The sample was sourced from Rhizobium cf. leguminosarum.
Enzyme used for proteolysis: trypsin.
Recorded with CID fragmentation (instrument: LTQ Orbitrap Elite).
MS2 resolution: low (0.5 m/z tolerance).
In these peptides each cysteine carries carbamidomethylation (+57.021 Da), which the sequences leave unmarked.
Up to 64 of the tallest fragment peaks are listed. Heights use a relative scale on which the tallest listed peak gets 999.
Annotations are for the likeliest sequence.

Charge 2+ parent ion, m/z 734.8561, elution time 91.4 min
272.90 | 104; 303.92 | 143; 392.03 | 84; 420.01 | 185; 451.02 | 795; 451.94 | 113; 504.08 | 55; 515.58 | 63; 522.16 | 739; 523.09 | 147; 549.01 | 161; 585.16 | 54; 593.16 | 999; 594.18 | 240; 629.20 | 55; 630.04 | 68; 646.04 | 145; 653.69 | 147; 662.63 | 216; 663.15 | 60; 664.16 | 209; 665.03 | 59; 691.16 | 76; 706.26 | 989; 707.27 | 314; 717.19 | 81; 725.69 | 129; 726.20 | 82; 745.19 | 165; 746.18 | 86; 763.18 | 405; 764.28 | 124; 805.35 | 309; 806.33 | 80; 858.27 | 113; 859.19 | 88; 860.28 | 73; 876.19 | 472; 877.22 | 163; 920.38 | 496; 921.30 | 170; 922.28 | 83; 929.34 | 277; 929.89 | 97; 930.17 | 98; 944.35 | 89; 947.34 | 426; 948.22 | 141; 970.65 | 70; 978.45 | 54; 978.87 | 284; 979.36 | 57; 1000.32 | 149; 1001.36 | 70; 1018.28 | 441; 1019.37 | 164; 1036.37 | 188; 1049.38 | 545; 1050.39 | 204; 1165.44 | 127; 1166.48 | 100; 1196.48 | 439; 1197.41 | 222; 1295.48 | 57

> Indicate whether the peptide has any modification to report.
None.

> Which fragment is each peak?
303.92,y2
451.02,y3
522.16,y4
593.16,y5
706.26,y6
805.35,y7
920.38,y8
1049.38,y9
1196.48,y10
662.63,y11 2+
691.16,y12 2+
272.90,b3
420.01,b4
549.01,b5
664.16,b6
763.18,b7
876.19,b8
947.34,b9
1018.28,b10
1165.44,b11
504.08,y4-H2O
646.04,b6-H2O
745.19,b7-H2O
858.27,b8-H2O
929.34,b9-H2O
1000.32,b10-H2O
392.03,a4
725.69,prec-H2O 2+
451.94,y3 13C
523.09,y4 13C
594.18,y5 13C
665.03,b6 13C
707.27,y6 13C
764.28,b7 13C
806.33,y7 13C
877.22,b8 13C
921.30,y8 13C
948.22,b9 13C
1019.37,b10 13C
1050.39,y9 13C
1166.48,b11 13C
1197.41,y10 13C

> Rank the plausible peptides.
SGQFEDVIAAFER
Reliability: almost certain, 99%

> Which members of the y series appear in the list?
y2, y3, y4, y5, y6, y7, y8, y9, y10, y11 and y12.

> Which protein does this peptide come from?
Amino acid--[acyl-carrier-protein] ligase (A4A59_35395, A0A154IS27, Rhizobium leguminosarum), residues 29 to 41 (other genes whose proteins hold it: 11).